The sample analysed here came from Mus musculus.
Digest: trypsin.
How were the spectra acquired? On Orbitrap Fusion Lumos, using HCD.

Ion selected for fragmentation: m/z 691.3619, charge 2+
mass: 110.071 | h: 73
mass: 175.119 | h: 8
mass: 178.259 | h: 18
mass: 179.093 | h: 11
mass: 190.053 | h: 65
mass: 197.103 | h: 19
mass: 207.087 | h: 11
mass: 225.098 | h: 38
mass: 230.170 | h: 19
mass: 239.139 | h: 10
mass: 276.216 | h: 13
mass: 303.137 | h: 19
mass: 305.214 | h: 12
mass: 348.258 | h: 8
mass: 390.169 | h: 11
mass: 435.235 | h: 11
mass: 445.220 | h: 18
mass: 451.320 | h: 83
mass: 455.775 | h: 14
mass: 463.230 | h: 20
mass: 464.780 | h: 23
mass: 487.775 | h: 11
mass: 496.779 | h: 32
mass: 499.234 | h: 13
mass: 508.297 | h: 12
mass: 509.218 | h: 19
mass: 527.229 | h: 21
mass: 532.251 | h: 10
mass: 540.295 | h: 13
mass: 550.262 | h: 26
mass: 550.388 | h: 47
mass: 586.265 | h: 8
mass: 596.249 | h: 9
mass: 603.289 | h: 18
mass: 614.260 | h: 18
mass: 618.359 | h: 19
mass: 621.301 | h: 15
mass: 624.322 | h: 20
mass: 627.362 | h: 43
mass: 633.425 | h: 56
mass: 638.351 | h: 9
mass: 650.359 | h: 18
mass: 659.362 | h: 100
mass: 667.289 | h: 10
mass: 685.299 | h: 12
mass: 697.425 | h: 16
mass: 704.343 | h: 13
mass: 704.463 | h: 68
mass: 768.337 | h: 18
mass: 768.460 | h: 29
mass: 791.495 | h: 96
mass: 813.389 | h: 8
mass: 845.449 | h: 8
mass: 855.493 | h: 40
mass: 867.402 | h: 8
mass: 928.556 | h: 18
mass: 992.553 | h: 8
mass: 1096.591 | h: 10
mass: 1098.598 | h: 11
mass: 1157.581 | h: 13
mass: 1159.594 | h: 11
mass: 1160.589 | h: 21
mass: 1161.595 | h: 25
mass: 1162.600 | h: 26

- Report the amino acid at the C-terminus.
  Lysine (K).

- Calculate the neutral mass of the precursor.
  1380.709 Da, i.e. (m/z − 1.00728) × 2.

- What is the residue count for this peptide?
  Its length is 9 residues.

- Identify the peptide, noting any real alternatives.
  [Acetyl]-M[Oxidation]LSHSAM[Oxidation]VK[TMTpro]
Posterior probability: 0.99
Not ruled out: -

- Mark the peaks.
  y1: 451.320
y2: 550.388
y3: 697.425
y4: 768.460
y5: 855.493
y6: 992.553
y6 2+: 496.779
y7 2+: 540.295
b1: 190.053
b2: 303.137
b3: 390.169
b4: 527.229
b5: 614.260
b6: 685.299
y3-CH4SO: 633.425
y4-CH4SO: 704.463
y5-CH4SO: 791.495
y6-CH4SO: 928.556
y6-CH4SO 2+: 464.780
y6-H2O 2+: 487.775
y7-CH4SO 2+: 508.297
b2-CH4SO: 239.139
b4-CH4SO: 463.230
b4-H2O: 509.218
b5-CH4SO: 550.262
b5-H2O: 596.249
b6-CH4SO: 621.301
b6-H2O: 667.289
b7-CH4SO: 768.337
b8-CH4SO: 867.402
a4: 499.234
a5: 586.265
precursor-CH4SO 2+: 659.362
immonium H: 110.071
tag ion: 305.214

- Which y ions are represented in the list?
  y1, y2, y3, y4, y5, y6 and y7.

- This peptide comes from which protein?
  Myozenin-2 (Myoz2, Q9JJW5), residues 1 to 9.

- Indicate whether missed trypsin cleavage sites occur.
  Zero missed sites.

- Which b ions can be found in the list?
  b1, b2, b3, b4, b5 and b6.